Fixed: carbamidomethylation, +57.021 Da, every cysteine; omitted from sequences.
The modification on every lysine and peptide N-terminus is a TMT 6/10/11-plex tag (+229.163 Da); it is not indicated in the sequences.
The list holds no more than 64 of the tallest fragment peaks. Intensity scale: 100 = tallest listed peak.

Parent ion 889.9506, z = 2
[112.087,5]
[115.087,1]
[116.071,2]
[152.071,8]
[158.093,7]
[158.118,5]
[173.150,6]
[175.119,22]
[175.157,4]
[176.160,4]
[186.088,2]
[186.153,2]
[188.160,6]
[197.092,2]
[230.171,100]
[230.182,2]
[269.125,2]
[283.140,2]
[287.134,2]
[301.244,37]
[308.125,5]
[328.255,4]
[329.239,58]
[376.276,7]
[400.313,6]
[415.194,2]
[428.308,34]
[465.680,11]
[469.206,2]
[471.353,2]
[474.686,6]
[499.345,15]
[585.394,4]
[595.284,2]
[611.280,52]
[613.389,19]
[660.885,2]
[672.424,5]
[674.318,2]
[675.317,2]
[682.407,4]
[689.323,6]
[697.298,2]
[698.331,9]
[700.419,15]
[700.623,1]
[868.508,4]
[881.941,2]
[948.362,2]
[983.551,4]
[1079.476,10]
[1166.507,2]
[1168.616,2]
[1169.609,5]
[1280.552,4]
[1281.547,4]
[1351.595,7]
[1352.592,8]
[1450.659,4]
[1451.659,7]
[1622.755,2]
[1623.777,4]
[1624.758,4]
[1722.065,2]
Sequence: unknown
Measured neutral mass: 1777.887 Da

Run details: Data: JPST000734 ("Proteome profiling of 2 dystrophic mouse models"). Organism(s): Mus musculus. The proteins underwent trypsin digestion. The measurements used Q Exactive as the mass spectrometer and HCD for fragmentation.